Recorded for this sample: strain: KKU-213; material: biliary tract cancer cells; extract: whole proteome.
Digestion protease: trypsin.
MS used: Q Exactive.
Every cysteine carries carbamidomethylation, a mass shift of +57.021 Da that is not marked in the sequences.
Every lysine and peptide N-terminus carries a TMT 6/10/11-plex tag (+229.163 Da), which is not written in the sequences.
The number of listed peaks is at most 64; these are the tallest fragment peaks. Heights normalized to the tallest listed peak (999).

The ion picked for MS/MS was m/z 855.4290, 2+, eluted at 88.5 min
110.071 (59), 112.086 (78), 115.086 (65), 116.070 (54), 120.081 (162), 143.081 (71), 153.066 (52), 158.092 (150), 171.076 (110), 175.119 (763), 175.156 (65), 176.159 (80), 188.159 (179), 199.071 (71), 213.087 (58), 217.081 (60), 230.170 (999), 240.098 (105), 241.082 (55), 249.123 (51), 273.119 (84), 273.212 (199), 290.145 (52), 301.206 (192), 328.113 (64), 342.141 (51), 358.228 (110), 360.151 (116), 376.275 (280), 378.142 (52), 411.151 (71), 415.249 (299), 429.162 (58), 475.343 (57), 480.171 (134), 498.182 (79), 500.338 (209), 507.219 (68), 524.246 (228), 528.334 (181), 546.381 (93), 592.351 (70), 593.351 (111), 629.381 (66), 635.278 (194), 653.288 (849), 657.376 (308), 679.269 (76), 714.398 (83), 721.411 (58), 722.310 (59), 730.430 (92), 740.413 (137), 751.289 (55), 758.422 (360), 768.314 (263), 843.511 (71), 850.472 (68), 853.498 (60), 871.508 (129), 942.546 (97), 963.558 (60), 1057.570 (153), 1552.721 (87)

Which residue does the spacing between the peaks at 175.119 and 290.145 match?
The gap is 115.026, which matches aspartate (D), residue mass 115.027.

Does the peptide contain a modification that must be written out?
Yes. Mods: deamidation on N9.

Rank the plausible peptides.
AGGIETIAN(deam)EFSDR, probability 99%

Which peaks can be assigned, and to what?
y_1: 175.119
y_2: 290.145
y_4: 524.246
y_5: 653.288
y_6: 768.314
b_1: 301.206
b_2: 358.228
b_3: 415.249
b_4: 528.334
b_5: 657.376
b_6: 758.422
b_7: 871.508
b_8: 942.546
b_9: 1057.570
y_1-NH3: 158.092
y_2-NH3: 273.119
y_3-NH3: 360.151
y_4-NH3: 507.219
y_5-H2O: 635.278
y_6-NH3: 751.289
b_6-H2O: 740.413
b_7-H2O: 853.498
a_1: 273.212
a_4: 500.338
a_5: 629.381
a_6: 730.430
a_7: 843.511
imm R-NH3: 112.086
imm F: 120.081
tag ion: 230.170

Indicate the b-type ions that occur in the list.
b1, b2, b3, b4, b5, b6, b7, b8 and b9.

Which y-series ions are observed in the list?
y1, y2, y4, y5 and y6.

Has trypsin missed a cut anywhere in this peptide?
The peptide contains none.